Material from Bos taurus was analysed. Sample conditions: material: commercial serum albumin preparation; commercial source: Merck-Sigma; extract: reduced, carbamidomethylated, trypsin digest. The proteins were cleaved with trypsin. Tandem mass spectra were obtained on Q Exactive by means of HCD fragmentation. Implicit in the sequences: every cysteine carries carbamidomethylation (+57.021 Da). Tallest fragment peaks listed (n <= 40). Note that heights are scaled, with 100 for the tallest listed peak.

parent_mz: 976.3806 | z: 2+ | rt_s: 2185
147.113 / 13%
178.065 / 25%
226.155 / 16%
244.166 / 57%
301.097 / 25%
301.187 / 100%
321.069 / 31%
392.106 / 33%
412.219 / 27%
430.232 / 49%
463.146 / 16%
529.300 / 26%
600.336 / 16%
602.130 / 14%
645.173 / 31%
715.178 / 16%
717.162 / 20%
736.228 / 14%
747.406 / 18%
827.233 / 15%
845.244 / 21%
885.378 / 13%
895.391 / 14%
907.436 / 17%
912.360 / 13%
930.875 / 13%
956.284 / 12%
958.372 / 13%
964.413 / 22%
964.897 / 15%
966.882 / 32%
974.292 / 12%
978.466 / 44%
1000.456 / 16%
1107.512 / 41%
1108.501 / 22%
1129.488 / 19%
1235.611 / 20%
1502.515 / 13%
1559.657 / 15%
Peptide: CCAADDKEACFAVEGPK with an aluminium ion in place of three protons (+23.958 Da); the site is not settled 90%
From protein: Albumin (ALB, P02769); Protein's organism: Bos taurus; Observed mass: 1950.747 Da
Fragment annotation:
301.187 → y3
244.166 → y2
430.232 → y4
978.466 → y9
1107.512 → y10
392.106 → b3
321.069 → b2
412.219 → y4-H2O
529.300 → y5
845.244 → b7
1235.611 → y11
717.162 → b6
747.406 → y7
907.436 → y8
226.155 → y2-H2O
463.146 → b4
600.336 → y6
827.233 → b7-H2O
602.130 → b5
147.113 → y1
956.284 → b8-H2O
974.292 → b8